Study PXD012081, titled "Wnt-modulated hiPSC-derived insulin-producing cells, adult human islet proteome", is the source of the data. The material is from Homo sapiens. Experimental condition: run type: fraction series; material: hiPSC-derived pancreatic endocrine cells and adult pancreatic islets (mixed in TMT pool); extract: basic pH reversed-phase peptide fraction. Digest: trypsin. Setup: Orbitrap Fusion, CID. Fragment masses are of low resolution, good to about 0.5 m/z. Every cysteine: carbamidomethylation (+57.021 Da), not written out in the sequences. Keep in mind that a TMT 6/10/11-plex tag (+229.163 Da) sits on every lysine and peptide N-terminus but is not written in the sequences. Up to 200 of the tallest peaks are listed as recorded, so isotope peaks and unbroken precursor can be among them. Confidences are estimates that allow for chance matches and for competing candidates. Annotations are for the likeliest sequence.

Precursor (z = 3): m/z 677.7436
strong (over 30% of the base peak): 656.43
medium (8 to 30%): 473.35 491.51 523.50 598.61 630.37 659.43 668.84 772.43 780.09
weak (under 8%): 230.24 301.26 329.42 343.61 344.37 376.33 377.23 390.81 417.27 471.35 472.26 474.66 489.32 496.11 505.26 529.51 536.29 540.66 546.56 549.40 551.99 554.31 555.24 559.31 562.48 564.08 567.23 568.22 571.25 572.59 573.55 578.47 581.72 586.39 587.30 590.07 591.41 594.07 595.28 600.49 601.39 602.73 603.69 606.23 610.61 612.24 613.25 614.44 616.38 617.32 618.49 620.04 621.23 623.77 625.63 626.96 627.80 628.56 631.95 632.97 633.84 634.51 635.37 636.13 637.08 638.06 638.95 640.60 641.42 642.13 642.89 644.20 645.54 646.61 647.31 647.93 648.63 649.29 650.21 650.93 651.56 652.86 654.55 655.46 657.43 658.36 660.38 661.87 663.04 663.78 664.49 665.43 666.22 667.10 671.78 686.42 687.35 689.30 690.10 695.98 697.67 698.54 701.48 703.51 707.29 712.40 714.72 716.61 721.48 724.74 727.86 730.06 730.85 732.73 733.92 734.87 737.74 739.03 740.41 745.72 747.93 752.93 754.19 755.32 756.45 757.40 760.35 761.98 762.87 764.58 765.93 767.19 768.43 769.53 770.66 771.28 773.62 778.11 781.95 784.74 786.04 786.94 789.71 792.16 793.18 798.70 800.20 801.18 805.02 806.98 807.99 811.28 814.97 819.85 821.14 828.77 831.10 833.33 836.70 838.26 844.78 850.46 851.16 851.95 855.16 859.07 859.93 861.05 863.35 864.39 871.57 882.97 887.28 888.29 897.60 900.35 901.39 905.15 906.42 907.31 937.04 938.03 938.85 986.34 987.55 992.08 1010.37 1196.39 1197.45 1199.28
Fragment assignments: 376.33: y1 +K, 473.35: y2 +P, 659.43: y4 +SV, 772.43: y5 +I, 523.50: b5²⁺, 630.37: b7²⁺ +VD, 780.09: b10²⁺ +ISV, 641.42: y4-H2O, 377.23: y1+i, 660.38: y4+i, 773.62: y5+i
Peptide candidates:
  VKM[Oxidation]PDVDISVPK [very strong, 99%]
Chemical formula: C83[13C]12H162N17[15N]3O25S
Mass error: +1.7 ppm
Backbone bonds with an ion: 5 of 11
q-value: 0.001
Organism: Homo sapiens